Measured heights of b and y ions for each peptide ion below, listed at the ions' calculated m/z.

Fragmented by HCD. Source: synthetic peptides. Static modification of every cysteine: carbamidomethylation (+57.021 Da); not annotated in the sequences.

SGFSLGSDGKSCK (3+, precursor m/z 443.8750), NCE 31
145.061 20 b2
147.113 8 y1
290.150 12 y5^2
292.129 13 b3
307.143 6 y2
347.663 5 y6^2
379.161 3 b4
391.179 9 y7^2
394.175 19 y3
419.690 55 y8^2
476.232 33 y9^2
519.748 50 y10^2
522.270 3 y4
579.292 24 y5
593.282 7 y11^2
621.793 3 y12^2
694.319 19 y6
781.351 18 y7
838.372 100 y8
951.456 9 y9
1038.488 7 y10

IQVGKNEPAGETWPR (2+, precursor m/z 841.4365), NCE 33
175.119 10 y1
242.150 73 b2
272.172 16 y2
341.218 13 b3
398.240 4 b4
458.251 8 y3
526.335 4 b5
559.299 11 y4
640.378 8 b6
642.820 6 y11^2
671.331 12 y12^2
720.865 22 y13^2
745.363 8 y6
769.420 10 b7
784.894 5 y14^2
816.400 10 y7
913.453 100 y8
1042.495 35 y9
1156.538 63 y10
1284.633 10 y11
1341.655 50 y12
1440.723 37 y13

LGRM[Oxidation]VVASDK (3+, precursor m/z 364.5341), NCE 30
147.113 51 y1
171.113 7 b2
237.628 17 b4^2
262.140 51 y2
287.163 11 b5^2
327.214 9 b3
349.172 56 y3
420.209 100 y4
461.245 5 y8^2
474.249 23 b4
489.755 39 y9^2
519.277 27 y5
573.318 43 b5
672.386 5 b6